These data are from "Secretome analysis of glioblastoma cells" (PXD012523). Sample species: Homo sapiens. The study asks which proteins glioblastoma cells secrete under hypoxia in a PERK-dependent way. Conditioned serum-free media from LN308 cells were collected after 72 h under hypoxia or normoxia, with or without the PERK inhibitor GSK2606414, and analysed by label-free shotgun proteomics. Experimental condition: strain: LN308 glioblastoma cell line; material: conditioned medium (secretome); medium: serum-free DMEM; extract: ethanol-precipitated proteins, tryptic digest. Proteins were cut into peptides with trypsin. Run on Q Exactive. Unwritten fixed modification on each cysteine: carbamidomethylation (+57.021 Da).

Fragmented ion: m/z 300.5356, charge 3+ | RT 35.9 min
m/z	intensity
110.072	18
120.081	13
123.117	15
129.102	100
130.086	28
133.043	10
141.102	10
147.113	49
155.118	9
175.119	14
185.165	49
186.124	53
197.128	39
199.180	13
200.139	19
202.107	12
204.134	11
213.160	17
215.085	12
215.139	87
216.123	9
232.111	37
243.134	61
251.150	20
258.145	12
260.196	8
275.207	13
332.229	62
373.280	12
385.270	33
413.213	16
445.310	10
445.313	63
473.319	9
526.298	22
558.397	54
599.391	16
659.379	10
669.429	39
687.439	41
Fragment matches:
147.113,y1
275.207,y2
332.229,y3
445.313,y4
558.397,y5
687.439,y6
213.160,b2
129.102,y1-H2O
130.086,y1-NH3
669.429,y6-H2O
185.165,a2
Shortlist: {"VLEILGKK": "99%"}
Modified residues: none
Formula: C42H78N10O11
Calculated monoisotopic mass: 898.5852 Da
Precursor error: -0.2 ppm
Intensity explained: 46%
Bonds covered: 6 of 7
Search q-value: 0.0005
Protein: Nicotinamide phosphoribosyltransferase (NAMPT, P43490)
Position in protein: 324-331
Order not shown by the fragments: V1-L2